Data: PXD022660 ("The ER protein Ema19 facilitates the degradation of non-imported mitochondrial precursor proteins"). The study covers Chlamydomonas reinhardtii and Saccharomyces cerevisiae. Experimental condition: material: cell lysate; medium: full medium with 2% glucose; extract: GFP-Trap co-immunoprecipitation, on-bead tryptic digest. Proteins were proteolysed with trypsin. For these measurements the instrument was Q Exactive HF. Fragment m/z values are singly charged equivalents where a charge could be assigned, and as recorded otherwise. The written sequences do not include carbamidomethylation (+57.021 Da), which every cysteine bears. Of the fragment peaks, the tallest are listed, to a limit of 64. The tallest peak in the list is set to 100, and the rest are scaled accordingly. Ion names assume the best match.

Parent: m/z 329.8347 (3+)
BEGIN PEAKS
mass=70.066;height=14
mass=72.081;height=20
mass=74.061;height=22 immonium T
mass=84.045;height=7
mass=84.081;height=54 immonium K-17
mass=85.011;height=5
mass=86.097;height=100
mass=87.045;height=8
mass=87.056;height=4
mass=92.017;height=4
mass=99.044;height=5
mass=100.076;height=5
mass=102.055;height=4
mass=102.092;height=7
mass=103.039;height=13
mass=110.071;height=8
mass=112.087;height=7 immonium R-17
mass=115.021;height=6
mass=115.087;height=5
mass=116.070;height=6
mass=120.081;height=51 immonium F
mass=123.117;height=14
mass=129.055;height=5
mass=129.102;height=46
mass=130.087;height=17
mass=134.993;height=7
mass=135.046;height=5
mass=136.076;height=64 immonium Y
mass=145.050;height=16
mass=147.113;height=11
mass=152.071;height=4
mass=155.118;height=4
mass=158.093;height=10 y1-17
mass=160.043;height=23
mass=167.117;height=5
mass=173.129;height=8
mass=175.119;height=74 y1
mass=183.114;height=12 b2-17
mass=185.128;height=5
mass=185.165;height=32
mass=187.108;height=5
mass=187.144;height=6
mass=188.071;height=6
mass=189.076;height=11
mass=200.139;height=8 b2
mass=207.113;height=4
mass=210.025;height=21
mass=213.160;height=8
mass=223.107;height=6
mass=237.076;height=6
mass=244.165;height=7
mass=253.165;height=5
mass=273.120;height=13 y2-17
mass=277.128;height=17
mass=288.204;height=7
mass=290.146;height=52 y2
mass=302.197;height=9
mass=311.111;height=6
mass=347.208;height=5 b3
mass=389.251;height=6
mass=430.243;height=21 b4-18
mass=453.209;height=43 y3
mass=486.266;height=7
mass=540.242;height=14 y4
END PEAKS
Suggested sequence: KAFTSYDR, 99%
PTMs: none | Mass error: +0.1 ppm | Protein match: Small ribosomal subunit protein uS9A (RPS16A, P0CX51) | Location: 107-114 | Protein's organism: Saccharomyces cerevisiae